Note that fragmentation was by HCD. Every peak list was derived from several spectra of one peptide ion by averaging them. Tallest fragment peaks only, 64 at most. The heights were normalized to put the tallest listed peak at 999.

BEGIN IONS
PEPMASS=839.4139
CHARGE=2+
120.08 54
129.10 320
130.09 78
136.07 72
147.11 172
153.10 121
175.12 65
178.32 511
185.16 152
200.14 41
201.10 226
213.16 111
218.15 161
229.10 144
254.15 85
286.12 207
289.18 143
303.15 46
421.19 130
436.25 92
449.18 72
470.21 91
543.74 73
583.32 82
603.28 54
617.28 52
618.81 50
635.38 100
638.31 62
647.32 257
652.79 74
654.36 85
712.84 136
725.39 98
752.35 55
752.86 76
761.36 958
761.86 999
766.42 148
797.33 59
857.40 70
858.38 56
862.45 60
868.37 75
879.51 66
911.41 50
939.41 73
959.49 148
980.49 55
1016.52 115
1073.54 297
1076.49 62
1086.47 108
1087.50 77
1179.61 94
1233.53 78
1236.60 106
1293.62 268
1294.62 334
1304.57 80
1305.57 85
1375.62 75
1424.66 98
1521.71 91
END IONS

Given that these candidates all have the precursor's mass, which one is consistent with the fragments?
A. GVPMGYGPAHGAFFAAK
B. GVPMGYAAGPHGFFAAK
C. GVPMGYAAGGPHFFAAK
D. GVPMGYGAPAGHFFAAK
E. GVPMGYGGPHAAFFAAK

E. b and y ion matches: 17 for A, 15 for B, 15 for C, 16 for D and 20 for E.

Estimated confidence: 99%
Matched peaks: 120.08: immonium F; 129.10: a2; 130.09: y1-NH3; 136.07: immonium Y; 147.11: y1; 200.14: y2-H2O; 201.10: int PM-CO; 218.15: y2; 229.10: int PM; 254.15: b3; 286.12: int PMG; 289.18: y3; 436.25: y4; 449.18: int PMGY; 583.32: y5; 618.81: y12^2; 647.32: y13^2; 654.36: y6; 712.84: y14^2; 725.39: y7; 752.86: y15-NH3^2; 761.36: y15^2; 761.86: y15^2 M+1; 862.45: y8; 959.49: y9; 1016.52: y10; 1073.54: y11; 1236.60: y12; 1293.62: y13; 1294.62: y13 M+1; 1424.66: y14; 1521.71: y15